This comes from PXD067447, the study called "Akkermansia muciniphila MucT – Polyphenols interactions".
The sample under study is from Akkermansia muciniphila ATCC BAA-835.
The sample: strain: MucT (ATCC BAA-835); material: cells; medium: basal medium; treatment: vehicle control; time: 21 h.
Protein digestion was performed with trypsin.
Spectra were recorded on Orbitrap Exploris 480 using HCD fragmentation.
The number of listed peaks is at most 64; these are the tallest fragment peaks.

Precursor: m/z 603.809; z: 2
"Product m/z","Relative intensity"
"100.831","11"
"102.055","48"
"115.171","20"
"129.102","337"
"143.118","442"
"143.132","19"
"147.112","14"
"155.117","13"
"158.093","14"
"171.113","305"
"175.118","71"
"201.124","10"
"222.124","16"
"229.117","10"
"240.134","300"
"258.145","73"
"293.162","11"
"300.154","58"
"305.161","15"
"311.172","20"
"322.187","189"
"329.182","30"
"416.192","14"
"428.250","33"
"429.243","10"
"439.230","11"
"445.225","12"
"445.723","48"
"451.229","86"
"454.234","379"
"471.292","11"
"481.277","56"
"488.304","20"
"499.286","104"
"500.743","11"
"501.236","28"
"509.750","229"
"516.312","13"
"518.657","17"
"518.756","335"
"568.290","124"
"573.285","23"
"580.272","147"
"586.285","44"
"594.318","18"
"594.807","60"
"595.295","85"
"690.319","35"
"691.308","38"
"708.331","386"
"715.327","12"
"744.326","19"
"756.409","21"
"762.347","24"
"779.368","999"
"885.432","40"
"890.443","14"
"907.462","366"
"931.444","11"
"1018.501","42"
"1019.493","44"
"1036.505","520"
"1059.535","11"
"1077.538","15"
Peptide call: AVEKAQEEFR - 0.99
Modifications: none | Intensity explained: 88% | From protein: enoyl-[acyl-carrier-protein] reductase (Amuc_1190, B2URD0) | Protein positions: 313-322
Assignments: {"E immonium": 102.055, "a2": 143.118, "y1-NH3": 158.093, "b2": 171.113, "y1": 175.118, "internal-VE-CO": 201.124, "internal-VE": 229.117, "internal-EK-H2O": 240.134, "internal-EK": 258.145, "b3": 300.154, "y2-NH3": 305.161, "internal-EKA-H2O": 311.172, "y2": 322.187, "internal-EKA": 329.182, "b4": 428.250, "y7-H2O^2+": 445.225, "y7-NH3^2+": 445.723, "y3": 451.229, "y7^2+": 454.234, "a5": 471.292, "b5-H2O": 481.277, "b5": 499.286, "y8-H2O^2+": 509.750, "y8^2+": 518.756, "y9^2+": 568.290, "y4": 580.272, "prec-H2O^2+": 594.807, "prec-NH3^2+": 595.295, "y5-H2O": 690.319, "y5-NH3": 691.308, "y5": 708.331, "y6-NH3": 762.347, "y6": 779.368, "b8": 885.432, "y7-NH3": 890.443, "y7": 907.462, "y8-H2O": 1018.501, "y8": 1036.505}